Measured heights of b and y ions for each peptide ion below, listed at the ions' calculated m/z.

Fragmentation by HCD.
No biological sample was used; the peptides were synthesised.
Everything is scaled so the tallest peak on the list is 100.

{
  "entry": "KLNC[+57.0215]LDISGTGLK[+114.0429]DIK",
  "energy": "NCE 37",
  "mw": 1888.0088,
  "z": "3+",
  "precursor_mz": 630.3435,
  "Mz": [147.113, 242.186, 260.197, 356.229, 365.727, 375.224, 501.258, 516.260, 617.362, 629.344, 730.446, 744.371, 787.467, 857.455, 888.515, 944.487, 945.536, 1001.508, 1032.568],
  "height": [25, 7, 36, 8, 5, 12, 2, 20, 26, 18, 13, 100, 36, 19, 14, 5, 25, 3, 26],
  "ann": ["y1", "b2", "y2", "b3", "y5^2", "y3", "b9^2", "b4", "y4", "b5", "y5", "b6", "y6", "b7", "y7", "b8", "y8", "b9", "y9"]
}

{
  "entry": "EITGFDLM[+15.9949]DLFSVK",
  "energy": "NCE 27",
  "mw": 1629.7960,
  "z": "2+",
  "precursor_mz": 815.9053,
  "Mz": [147.113, 243.134, 246.181, 333.213, 344.182, 401.203, 428.218, 480.282, 484.760, 542.273, 548.271, 593.366, 615.807, 644.318, 663.298, 694.842, 708.393, 776.383, 855.428, 923.418, 968.512, 1038.445, 1083.539, 1151.529, 1230.608, 1287.629, 1298.597, 1388.677],
  "height": [31, 57, 16, 63, 17, 11, 2, 38, 5, 4, 9, 15, 27, 10, 8, 95, 29, 4, 45, 1, 39, 3, 100, 3, 25, 48, 2, 52],
  "ann": ["y1", "b2", "y2", "y3", "b3", "b4", "y7^2", "y4", "y8^2", "y9^2", "b5", "y5", "y10^2", "y11^2", "b6", "y12^2", "y6", "b7", "y7", "b8", "y8", "b9", "y9", "b10", "y10", "y11", "b11", "y12"]
}

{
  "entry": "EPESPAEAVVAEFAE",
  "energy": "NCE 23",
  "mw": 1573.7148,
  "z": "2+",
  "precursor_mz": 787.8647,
  "Mz": [148.060, 219.098, 366.166, 443.177, 495.209, 566.246, 611.267, 665.314, 740.310, 764.383, 811.347, 835.420, 910.415, 1009.484, 1080.521, 1132.552, 1209.563, 1356.632],
  "height": [26, 59, 59, 3, 18, 31, 3, 26, 8, 7, 11, 3, 56, 67, 34, 3, 100, 23],
  "ann": ["y1", "y2", "y3", "b4", "y4", "y5", "b6", "y6", "b7", "y7", "b8", "y8", "b9", "b10", "b11", "y11", "b12", "b13"]
}

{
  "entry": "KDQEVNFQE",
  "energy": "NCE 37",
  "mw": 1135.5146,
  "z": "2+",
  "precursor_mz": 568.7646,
  "Mz": [148.060, 244.129, 372.188, 501.230, 600.299, 714.342, 861.410],
  "height": [100, 21, 24, 67, 61, 98, 21],
  "ann": ["y1", "b2", "b3", "b4", "b5", "b6", "b7"]
}

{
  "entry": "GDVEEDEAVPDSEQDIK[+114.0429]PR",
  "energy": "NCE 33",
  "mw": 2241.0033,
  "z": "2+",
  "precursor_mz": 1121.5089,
  "Mz": [272.124, 272.172, 401.167, 514.310, 530.209, 627.394, 645.236, 649.820, 742.421, 774.279, 845.316, 870.479, 944.384, 999.522, 1086.554, 1201.581, 1298.634, 1397.702, 1468.739, 1597.782, 1712.809],
  "height": [3, 6, 3, 4, 2, 10, 3, 2, 2, 2, 8, 4, 2, 2, 13, 3, 100, 10, 7, 2, 2],
  "ann": ["b3", "y2", "b4", "y3", "b5", "y4", "b6", "y10^2", "y5", "b7", "b8", "y6", "b9", "y7", "y8", "y9", "y10", "y11", "y12", "y13", "y14"]
}

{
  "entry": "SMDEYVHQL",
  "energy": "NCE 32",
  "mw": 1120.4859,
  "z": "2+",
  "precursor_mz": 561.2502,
  "Mz": [132.102, 219.080, 260.160, 334.107, 397.219, 463.149, 496.288, 659.351, 788.394, 903.421],
  "height": [5, 35, 17, 26, 100, 4, 23, 25, 20, 75],
  "ann": ["y1", "b2", "y2", "b3", "y3", "b4", "y4", "y5", "y6", "y7"]
}

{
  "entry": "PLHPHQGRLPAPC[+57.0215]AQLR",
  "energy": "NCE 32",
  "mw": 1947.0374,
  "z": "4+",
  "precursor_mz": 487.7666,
  "Mz": [175.119, 211.144, 288.203, 291.661, 346.198, 348.203, 355.690, 372.695, 378.549, 402.228, 416.262, 456.740, 462.252, 487.299, 487.923, 501.937, 518.794, 534.288, 567.320, 579.974, 582.315, 602.839, 617.669, 619.843, 647.329, 683.872, 731.380, 744.382, 752.402, 766.899, 767.395, 800.928, 912.472],
  "height": [30, 15, 10, 7, 7, 36, 3, 48, 7, 21, 23, 3, 5, 82, 31, 30, 15, 49, 11, 18, 8, 100, 21, 33, 46, 67, 13, 46, 48, 3, 5, 84, 7],
  "ann": ["y1", "b2", "y2", "b5^2", "b9^3", "b3", "b6^2", "y6^2", "b10^3", "b11^3", "y3", "y8^2", "b8^2", "y4", "b13^3", "y13^3", "b9^2", "y14^3", "b10^2", "y15^3", "b5", "b11^2", "y16^3", "y11^2", "y5", "y12^2", "b13^2", "y6", "y13^2", "b14^2", "b7", "y14^2", "y8"]
}

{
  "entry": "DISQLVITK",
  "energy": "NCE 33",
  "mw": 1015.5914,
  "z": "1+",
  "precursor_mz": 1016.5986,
  "Mz": [147.113, 229.118, 248.160, 316.150, 361.245, 444.209, 460.313, 557.293, 573.397, 656.361, 701.456, 769.445, 788.488, 870.493, 901.572],
  "height": [6, 30, 17, 7, 28, 59, 28, 100, 13, 49, 4, 7, 9, 3, 3],
  "ann": ["y1", "b2", "y2", "b3", "y3", "b4", "y4", "b5", "y5", "b6", "y6", "b7", "y7", "b8", "y8"]
}

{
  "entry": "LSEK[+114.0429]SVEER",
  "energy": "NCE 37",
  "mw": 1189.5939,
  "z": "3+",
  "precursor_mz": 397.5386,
  "Mz": [175.119, 201.123, 304.162, 330.172, 431.225, 433.204, 532.273, 619.305, 659.336, 861.442],
  "height": [54, 11, 34, 3, 2, 70, 34, 100, 1, 10],
  "ann": ["y1", "b2", "y2", "b5^2", "y6^2", "y3", "y4", "y5", "b5", "y6"]
}

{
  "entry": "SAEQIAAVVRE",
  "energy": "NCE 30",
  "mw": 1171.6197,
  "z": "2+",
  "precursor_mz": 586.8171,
  "Mz": [148.060, 159.076, 288.119, 304.162, 403.230, 416.178, 443.261, 502.298, 529.262, 573.336, 600.299, 644.373, 671.336, 757.457, 770.404, 869.473, 885.515, 1014.558],
  "height": [4, 22, 15, 10, 15, 26, 1, 19, 9, 36, 2, 100, 2, 40, 1, 1, 16, 8],
  "ann": ["y1", "b2", "b3", "y2", "y3", "b4", "y8^2", "y4", "b5", "y5", "b6", "y6", "b7", "y7", "b8", "b9", "y8", "y9"]
}

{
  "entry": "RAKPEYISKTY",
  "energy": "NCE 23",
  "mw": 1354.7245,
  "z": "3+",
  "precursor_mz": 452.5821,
  "Mz": [182.081, 227.150, 228.146, 283.129, 291.672, 306.174, 356.240, 373.203, 387.705, 411.224, 429.745, 473.261, 498.256, 500.753, 537.309, 582.336, 587.833, 611.340, 745.399, 774.403, 858.483, 945.515],
  "height": [31, 2, 2, 34, 13, 2, 11, 30, 4, 3, 16, 7, 21, 10, 100, 7, 57, 20, 4, 15, 6, 5],
  "ann": ["y1", "b4^2", "b2", "y2", "b5^2", "y5^2", "b3", "b6^2", "y6^2", "y3", "b7^2", "b8^2", "y4", "y8^2", "b9^2", "b5", "b10^2", "y5", "b6", "y6", "b7", "b8"]
}

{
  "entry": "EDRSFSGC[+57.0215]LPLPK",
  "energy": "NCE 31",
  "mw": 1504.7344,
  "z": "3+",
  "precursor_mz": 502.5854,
  "Mz": [147.113, 227.655, 244.166, 284.197, 357.250, 364.212, 390.170, 401.178, 436.239, 454.302, 488.210, 567.386, 575.253, 631.340, 635.278, 688.853, 722.310, 727.417, 779.332, 784.439, 871.471, 939.362, 1052.447],
  "height": [10, 12, 100, 2, 7, 2, 1, 3, 2, 64, 5, 20, 1, 2, 13, 3, 7, 10, 17, 15, 8, 22, 4],
  "ann": ["y1", "y4^2", "y2", "y5^2", "y3", "y6^2", "b7^2", "b3", "y8^2", "y4", "b4", "y5", "b10^2", "y11^2", "b5", "y12^2", "b6", "y6", "b7", "y7", "y8", "b8", "b9"]
}

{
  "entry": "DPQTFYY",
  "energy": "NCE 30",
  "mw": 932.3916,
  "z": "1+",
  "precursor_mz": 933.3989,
  "Mz": [213.087, 341.146, 345.145, 442.193, 589.262, 752.325],
  "height": [34, 53, 45, 100, 57, 26],
  "ann": ["b2", "b3", "y2", "b4", "b5", "b6"]
}